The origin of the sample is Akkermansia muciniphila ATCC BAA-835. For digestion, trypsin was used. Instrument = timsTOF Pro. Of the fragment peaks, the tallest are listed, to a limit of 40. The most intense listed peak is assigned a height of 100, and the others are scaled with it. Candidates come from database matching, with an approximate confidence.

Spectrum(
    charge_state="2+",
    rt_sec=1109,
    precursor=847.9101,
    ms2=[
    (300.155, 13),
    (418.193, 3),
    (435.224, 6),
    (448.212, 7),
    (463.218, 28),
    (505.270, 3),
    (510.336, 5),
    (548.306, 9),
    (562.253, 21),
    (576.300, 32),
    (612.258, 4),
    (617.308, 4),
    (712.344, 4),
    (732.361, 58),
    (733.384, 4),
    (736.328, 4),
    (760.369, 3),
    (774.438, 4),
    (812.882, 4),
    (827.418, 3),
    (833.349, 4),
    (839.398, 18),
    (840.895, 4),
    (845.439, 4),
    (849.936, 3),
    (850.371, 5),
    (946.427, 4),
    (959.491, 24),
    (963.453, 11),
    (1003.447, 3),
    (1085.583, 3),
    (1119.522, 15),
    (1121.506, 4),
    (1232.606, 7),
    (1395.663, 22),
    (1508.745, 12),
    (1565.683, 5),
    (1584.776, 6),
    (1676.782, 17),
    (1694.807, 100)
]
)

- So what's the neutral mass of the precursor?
  1693.806 Da = 2 × (m/z − 1.00728).

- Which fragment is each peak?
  [(448.212, "y4"), (562.253, "y5 +N"), (732.361, "y7 +GI"), (845.439, "y8 +L"), (959.491, "y9 +N"), (1119.522, "y10 +C(cam)"), (1232.606, "y11 +I"), (1395.663, "y12 +Y"), (1508.745, "y13 +I"), (300.155, "b3 +ADI"), (463.218, "b4 +Y"), (576.300, "b5 +I"), (736.328, "b6 +C(cam)"), (850.371, "b7 +N"), (963.453, "b8 +L"), (833.349, "b7-17"), (946.427, "b8-17"), (1003.447, "b9-17"), (435.224, "a4"), (548.306, "a5"), (839.398, "prec-17^2"), (1694.807, "prec")]

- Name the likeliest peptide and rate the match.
  - ADIYIC(cam)NLGINDTGR 99%

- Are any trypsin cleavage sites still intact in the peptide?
  Missed sites: 0.

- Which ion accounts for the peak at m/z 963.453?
  The identity of the m/z 963.453 peak is b8: the first 8 residues (ADIYICNL), charge 1+.

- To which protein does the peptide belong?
  Lipolytic protein G-D-S-L family (Amuc_0455, B2UNI1), residues 96 to 110.

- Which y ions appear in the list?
  y4, y5, y7, y8, y9, y10, y11, y12 and y13.